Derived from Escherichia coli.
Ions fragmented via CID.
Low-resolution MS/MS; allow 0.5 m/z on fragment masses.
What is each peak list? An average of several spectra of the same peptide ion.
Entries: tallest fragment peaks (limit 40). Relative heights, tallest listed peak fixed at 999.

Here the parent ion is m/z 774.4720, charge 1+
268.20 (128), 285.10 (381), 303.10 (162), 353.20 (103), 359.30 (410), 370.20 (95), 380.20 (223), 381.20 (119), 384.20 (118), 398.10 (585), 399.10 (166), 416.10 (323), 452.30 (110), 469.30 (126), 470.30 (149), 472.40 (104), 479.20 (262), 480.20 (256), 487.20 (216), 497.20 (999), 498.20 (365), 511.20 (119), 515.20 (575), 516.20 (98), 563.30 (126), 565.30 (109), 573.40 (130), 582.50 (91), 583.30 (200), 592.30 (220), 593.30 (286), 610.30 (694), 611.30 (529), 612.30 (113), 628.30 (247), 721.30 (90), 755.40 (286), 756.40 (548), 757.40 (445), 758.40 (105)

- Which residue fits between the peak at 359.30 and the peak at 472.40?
  The distance between the peaks is 113.10, which fits the residue mass of leucine or isoleucine (L/I), 113.08.

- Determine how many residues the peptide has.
  7 residues.

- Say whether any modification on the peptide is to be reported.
  No reportable modification.

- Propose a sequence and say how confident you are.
  #1 SNTIVLK (0.99)

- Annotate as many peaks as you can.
  359.30 -> y3, 472.40 -> y4, 573.40 -> y5, 303.10 -> b3, 416.10 -> b4, 515.20 -> b5, 628.30 -> b6, 285.10 -> b3-H2O, 398.10 -> b4-H2O, 497.20 -> b5-H2O, 610.30 -> b6-H2O, 487.20 -> a5, 756.40 -> prec-H2O, 399.10 -> b4-H2O 13C, 498.20 -> b5-H2O 13C, 516.20 -> b5 13C